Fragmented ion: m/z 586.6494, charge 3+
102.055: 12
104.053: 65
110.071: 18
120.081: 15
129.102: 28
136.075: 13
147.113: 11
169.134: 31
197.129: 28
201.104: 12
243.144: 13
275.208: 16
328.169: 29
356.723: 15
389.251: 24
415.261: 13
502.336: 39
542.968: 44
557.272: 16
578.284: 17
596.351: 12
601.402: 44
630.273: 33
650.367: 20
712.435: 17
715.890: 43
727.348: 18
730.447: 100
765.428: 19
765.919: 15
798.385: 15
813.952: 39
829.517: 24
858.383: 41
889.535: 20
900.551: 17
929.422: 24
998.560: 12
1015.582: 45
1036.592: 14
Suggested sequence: MPVMNGIDAVEVLNKK 99%
Modifications: none
Elemental formula: C76H132N20O23S2
Calculated mass: 1756.9216 Da
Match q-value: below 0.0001
From protein: Two component transcriptional regulator, LuxR family (Celly_0732, F0RBU8)
Residues: 60-75
Protein's organism: Cellulophaga lytica
Precursor neutral mass: 1756.926 Da
Stretches of unproven order: N5-G6
Assignments:
102.055: 12 imm. E
104.053: 65 imm. M
110.071: 18 ?
120.081: 15 ?
129.102: 28 y1-H2O
136.075: 13 ?
147.113: 11 y1
169.134: 31 int(PV-CO)
197.129: 28 int(PV)
201.104: 12 a2
243.144: 13 int(NK)
275.208: 16 y2
328.169: 29 b3
356.723: 15 y6-H2O++
389.251: 24 y3
415.261: 13 y7++
502.336: 39 y4
542.968: 44 y15+++
557.272: 16 ?
578.284: 17 ?
596.351: 12 ?
601.402: 44 y5
630.273: 33 b6
650.367: 20 y12++
712.435: 17 y6-H2O
715.890: 43 y13++
727.348: 18 ?
730.447: 100 y6
765.428: 19 y14++
765.919: 15 ?
798.385: 15 ?
813.952: 39 y15++
829.517: 24 y7
858.383: 41 b8
889.535: 20 ?
900.551: 17 y8
929.422: 24 b9
998.560: 12 y9-NH3
1015.582: 45 y9
1036.592: 14 ?

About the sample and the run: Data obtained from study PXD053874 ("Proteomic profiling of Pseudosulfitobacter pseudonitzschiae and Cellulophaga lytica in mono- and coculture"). The study covers Cellulophaga lytica and Pseudosulfitobacter pseudonitzschiae. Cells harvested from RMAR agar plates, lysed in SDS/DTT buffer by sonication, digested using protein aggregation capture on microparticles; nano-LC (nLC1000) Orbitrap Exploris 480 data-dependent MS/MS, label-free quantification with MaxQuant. Experimental condition: material: cells from agar colonies; medium: RMAR agar (1.2% agar). Enzymatic digestion was performed using trypsin. Setup: Orbitrap Exploris 480, HCD.